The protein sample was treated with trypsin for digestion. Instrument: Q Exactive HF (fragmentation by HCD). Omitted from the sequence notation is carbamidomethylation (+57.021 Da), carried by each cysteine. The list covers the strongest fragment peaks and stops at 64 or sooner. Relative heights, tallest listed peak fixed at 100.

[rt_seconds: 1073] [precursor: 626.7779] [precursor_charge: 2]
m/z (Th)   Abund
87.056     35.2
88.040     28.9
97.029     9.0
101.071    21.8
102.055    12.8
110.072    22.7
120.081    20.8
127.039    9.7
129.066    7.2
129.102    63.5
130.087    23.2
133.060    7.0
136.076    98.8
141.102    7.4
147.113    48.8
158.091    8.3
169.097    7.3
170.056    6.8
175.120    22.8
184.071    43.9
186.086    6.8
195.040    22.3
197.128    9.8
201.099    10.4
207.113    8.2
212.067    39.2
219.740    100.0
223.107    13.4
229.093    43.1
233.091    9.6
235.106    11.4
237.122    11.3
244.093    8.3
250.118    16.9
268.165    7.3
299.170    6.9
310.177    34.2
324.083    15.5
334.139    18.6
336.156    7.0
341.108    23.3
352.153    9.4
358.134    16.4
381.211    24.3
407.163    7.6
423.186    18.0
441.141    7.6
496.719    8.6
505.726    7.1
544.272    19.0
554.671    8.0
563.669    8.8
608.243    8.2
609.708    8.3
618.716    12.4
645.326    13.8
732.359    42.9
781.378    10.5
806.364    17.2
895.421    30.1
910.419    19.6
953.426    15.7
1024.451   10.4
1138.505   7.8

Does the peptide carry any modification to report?
No reportable modification.

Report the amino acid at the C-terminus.
K, lysine.

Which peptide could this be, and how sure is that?
NNEYSTYAYK
Confidence in the match: 99%

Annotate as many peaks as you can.
136.076 immonium Y; 129.102 y1-H2O; 147.113 y1; 229.093 b2; 732.359 y6; 212.067 b2-NH3; 87.056 a1; 310.177 y2; 895.421 y7; 381.211 y3; 341.108 b3-NH3; 130.087 y1-NH3; 544.272 y4; 334.139 internal-YST-H2O; 423.186 internal-STYA; 358.134 b3; 645.326 y5; 102.055 immonium E; 235.106 internal-YA; 1024.451 y8; 201.099 a2; 352.153 internal-YST; 244.093 internal-NE; 207.113 internal-YA-CO; 608.243 b5; 1138.505 y9; 336.156 internal-TYA

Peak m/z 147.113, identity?
m/z 147.113 = y1; the last residue (K), charge 1+.